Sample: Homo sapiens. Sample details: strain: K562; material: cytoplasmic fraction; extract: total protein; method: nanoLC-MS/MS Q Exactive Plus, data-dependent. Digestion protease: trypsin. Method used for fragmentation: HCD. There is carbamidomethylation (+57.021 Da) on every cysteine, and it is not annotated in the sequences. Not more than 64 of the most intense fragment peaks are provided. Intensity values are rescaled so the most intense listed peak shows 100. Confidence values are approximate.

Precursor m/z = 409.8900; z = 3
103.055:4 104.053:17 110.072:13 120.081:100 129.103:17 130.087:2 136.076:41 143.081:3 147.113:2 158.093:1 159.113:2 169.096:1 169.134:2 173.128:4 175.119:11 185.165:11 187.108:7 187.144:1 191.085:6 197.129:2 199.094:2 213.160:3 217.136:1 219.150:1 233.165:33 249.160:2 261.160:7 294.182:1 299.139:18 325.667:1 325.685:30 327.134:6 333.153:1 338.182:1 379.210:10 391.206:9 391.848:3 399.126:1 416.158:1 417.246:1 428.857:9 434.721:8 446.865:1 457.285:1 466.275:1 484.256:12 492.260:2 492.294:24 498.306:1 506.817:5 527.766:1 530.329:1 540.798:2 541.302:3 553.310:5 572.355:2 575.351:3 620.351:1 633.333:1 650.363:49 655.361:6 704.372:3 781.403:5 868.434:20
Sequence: FLVSMPSKYR, probability 99%
Modifications: none
Elemental formula: C57H90N14O14S
Calculated monoisotopic mass: 1226.6482 Da
Precursor mass error: +0.0 ppm
Intensity explained: 69%
Organism: Homo sapiens
Precursor neutral mass: 1226.648 Da
Explained peaks:
immonium F 120.081
y5 650.363
immonium Y 136.076
a2 233.165
y5++ 325.685
y7 868.434
immonium M 104.053
y8++ 484.256
y1 175.119
int LV-CO 185.165
y6++ 391.206
y7++ 434.721
int VS 187.108
b2 261.160
y4 553.310
y6 781.403
int LV 213.160
y9++ 540.798
int VS-CO 159.113
y2 338.182
y1-NH3 158.093
y5-NH3 633.333
int VS-H2O 169.096
y3 466.275